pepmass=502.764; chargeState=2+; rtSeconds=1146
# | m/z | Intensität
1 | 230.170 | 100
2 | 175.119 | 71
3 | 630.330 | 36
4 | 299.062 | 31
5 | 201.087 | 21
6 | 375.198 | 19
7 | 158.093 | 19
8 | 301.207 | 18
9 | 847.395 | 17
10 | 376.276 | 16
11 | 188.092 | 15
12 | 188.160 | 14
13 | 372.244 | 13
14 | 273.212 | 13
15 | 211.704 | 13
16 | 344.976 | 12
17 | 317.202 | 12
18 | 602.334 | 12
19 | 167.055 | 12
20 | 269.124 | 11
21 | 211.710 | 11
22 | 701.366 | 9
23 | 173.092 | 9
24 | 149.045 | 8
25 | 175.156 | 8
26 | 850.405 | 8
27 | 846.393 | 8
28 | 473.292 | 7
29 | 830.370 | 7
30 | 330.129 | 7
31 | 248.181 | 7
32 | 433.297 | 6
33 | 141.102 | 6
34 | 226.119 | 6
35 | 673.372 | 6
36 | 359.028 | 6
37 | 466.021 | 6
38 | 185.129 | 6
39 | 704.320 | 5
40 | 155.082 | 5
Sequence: [+229.1629]-AAEEAER
Certainty: probable, 95%
Bonds covered: 5 of 6
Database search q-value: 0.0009
Residues whose order the peaks leave open: none
Peak annotations: 175.119 (y1), 375.198 (y3), 704.320 (y6), 301.207 (b1), 372.244 (b2), 630.330 (b4), 701.366 (b5), 158.093 (y1-NH3), 273.212 (a1), 473.292 (a3), 602.334 (a4), 673.372 (a5), 330.129 (AEE internal), 230.170 (whole tag)

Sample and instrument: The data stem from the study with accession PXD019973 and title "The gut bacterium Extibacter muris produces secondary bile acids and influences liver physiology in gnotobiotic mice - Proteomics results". Organism: Mus musculus. Recorded for this sample: material: liver. The protease here was trypsin. Measurements were performed with Q Exactive HF as the instrument.